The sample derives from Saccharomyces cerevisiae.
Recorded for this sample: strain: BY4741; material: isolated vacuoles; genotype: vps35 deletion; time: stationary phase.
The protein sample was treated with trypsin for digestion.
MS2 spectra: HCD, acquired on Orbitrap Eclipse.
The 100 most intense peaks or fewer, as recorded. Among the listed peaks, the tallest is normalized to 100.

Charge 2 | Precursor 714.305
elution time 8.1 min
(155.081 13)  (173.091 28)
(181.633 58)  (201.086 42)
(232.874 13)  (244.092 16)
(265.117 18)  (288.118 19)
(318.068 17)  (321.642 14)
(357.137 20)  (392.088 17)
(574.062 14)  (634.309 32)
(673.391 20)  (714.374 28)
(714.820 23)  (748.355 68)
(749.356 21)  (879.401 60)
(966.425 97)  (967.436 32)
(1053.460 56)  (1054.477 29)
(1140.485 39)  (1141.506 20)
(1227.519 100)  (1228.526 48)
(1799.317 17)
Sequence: AESSSSMNSTEAAR
Estimated confidence: 0.99
Lower-ranked matches: none found
Share of listed intensity explained: 68%
Bonds covered: 7 of 13
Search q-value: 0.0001
Protein match: Chromatin structure-remodeling complex subunit RSC2 (RSC2, Q06488)
Observed mass: 1426.595 Da
Order taken from the database: A1-E2, S9-R14
Fragment matches:
  173.09 a2+
  201.09 b2+
  288.12 b3+
  357.14 b4-H2O+
  634.31 y6+
  748.36 y7+
  749.36 y7+ iso1
  879.40 y8+
  966.43 y9+
  967.44 y9+ iso1
  1053.46 y10+
  1140.49 y11+
  1227.52 y12+
  1228.53 y12+ iso1